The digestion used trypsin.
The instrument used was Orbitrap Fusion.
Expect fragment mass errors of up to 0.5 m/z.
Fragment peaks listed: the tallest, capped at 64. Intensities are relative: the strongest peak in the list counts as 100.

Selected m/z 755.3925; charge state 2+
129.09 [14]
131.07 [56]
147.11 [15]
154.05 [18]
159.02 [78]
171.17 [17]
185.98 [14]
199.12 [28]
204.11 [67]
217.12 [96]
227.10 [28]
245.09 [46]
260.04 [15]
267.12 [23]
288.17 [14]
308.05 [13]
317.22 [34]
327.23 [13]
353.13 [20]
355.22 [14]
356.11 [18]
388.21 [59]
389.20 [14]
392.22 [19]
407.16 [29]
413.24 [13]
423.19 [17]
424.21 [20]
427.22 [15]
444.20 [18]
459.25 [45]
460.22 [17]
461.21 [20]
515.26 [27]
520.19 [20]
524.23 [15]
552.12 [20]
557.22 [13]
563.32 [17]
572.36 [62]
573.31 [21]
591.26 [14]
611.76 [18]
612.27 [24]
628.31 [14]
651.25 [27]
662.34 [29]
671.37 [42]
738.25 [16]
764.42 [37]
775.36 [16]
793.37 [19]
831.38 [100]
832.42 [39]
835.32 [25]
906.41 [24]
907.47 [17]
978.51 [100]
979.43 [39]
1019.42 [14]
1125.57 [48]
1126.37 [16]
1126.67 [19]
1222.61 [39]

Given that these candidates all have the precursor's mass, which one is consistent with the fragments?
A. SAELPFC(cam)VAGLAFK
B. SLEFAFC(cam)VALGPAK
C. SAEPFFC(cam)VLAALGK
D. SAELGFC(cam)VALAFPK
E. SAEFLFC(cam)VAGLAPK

Option C.

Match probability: 99%
Identified fragments:
129.09  y1-H2O
131.07  a2
147.11  y1
159.02  b2
185.98  y2-H2O
204.11  y2
260.04  a3
288.17  b3
317.22  y3
388.21  y4
389.20  y4 isotope
459.25  y5
460.22  y5 isotope
563.32  y10^2+
572.36  y6
573.31  y6 isotope
611.76  y11^2+
651.25  a6
671.37  y7
831.38  y8
832.42  y8 isotope
978.51  y9
979.43  y9 isotope
1125.57  y10
1222.61  y11